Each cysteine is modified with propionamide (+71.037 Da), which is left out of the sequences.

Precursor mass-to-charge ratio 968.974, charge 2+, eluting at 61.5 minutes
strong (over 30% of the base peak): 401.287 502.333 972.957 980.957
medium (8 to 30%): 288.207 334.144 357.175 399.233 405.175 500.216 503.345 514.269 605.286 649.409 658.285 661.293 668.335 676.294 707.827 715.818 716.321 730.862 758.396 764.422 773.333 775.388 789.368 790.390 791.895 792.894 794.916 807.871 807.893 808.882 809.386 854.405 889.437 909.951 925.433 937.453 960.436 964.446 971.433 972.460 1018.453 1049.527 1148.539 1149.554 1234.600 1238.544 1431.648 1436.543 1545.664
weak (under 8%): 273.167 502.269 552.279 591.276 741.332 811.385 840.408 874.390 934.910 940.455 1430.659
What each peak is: [(605.286, "y7"), (775.388, "y9"), (1148.539, "y13"), (940.455, "y20^2"), (676.294, "b7"), (789.368, "b8"), (758.396, "y17-NH3^2"), (658.285, "b7-H2O"), (960.436, "precursor-NH3^2")]
Top hit: GSMESLALSNATGLSADGGAK
ID confidence: 90%
Mods: none
Chemical formula: C78H133N23O32S
Monoisotopic mass: 1935.9208 Da
Intensity explained: 14%
Protein match: Prickle-like protein 2 (PRICKLE2, Q7Z3G6)
Protein positions: 542-562
Species: Homo sapiens
Precursor neutral mass: 1935.933 Da

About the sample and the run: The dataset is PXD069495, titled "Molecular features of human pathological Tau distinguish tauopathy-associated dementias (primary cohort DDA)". Derived from Homo sapiens. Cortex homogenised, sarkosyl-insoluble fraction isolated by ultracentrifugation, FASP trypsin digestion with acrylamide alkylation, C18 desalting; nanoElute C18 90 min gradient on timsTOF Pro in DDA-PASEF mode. Sample conditions: material: cerebral cortex; clinical group: chronic traumatic encephalopathy; extract: sarkosyl-insoluble fraction. The protease used was trypsin. The instrument in this experiment was timsTOF Pro.